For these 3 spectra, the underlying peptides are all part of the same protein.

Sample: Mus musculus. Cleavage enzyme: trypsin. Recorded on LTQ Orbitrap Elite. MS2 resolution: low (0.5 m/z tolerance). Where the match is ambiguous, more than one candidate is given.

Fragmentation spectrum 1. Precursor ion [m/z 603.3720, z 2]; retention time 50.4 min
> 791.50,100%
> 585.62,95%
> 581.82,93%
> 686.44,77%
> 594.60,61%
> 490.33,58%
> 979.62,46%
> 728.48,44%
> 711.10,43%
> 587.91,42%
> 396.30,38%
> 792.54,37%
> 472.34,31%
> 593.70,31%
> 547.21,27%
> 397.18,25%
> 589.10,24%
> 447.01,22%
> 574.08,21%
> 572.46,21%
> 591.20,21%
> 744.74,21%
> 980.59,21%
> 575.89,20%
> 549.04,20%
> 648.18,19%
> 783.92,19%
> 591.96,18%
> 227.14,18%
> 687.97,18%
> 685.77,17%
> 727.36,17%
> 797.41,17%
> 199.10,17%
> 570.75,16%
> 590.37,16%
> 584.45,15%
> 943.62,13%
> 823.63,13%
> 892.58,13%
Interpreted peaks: 199.10: a(2), 227.14: b(2), 396.30: y(7) 2+, 447.01: y(8) 2+, 490.33: y(9) 2+, 547.21: y(10) 2+, 594.60: precursor-H2O 2+, 791.50: y(7), 792.54: y(7) 13C, 892.58: y(8), 979.62: y(9), 980.59: y(9) 13C
Peptide candidates:
1. LLSTPLHVAVR (prob. 99%)

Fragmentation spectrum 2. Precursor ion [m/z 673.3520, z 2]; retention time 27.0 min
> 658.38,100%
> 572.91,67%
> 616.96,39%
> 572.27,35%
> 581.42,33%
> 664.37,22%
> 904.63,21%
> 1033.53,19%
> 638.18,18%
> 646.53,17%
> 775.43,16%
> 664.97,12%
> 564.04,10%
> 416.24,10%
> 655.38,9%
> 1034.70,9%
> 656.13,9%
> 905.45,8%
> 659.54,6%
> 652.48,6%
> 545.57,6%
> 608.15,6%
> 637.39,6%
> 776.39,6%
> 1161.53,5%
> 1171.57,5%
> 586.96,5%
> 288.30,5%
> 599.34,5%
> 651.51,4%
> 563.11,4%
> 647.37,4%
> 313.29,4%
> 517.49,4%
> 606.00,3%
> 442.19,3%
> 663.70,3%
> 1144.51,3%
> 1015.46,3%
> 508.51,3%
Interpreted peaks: 288.30: y(2), 313.29: b(3), 416.24: y(3), 442.19: b(4), 517.49: y(8) 2+, 545.57: y(4), 572.27: y(9)-H2O 2+, 581.42: y(9) 2+, 616.96: y(10) 2+, 646.53: y(5), 647.37: y(5) 13C, 664.37: precursor-H2O 2+, 775.43: y(6), 776.39: y(6) 13C, 904.63: y(7), 905.45: y(7) 13C, 1015.46: y(8)-H2O, 1033.53: y(8), 1034.70: y(8) 13C, 1144.51: y(9)-NH3, 1161.53: y(9), 1171.57: b(10)
Peptide candidates:
1. LAQEEETEKLR (prob. 99%)

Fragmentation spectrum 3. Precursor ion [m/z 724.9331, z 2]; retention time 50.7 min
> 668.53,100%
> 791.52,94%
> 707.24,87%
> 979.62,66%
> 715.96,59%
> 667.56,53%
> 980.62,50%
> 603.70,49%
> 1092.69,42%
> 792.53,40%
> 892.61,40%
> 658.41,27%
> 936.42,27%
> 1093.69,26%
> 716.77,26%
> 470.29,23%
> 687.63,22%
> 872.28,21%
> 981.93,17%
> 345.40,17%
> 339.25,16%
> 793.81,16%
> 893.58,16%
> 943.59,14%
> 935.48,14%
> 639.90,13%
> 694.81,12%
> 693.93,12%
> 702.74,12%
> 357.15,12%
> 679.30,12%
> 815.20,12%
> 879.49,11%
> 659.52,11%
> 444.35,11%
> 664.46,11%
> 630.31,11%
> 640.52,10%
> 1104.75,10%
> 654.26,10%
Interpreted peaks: 339.25: b(3)-H2O, 345.40: y(3), 357.15: b(3), 444.35: y(4), 470.29: b(4), 603.70: y(11) 2+, 658.41: b(6), 659.52: b(6) 13C, 667.56: y(12) 2+, 715.96: precursor-H2O 2+, 791.52: y(7), 792.53: y(7) 13C, 892.61: y(8), 893.58: y(8) 13C, 979.62: y(9), 980.62: y(9) 13C, 1092.69: y(10), 1093.69: y(10) 13C, 1104.75: b(10)
Peptide candidates:
1. DKLLSTPLHVAVR (prob. 99%)

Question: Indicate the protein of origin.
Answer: Ankyrin repeat domain-containing protein 2 (Ankrd2, Q9WV06).

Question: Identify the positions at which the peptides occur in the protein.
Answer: LAQEEETEKLR (18-28), DKLLSTPLHVAVR (213-225), LLSTPLHVAVR (215-225).

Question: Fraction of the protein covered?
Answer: Coverage 7% (24/328 residues).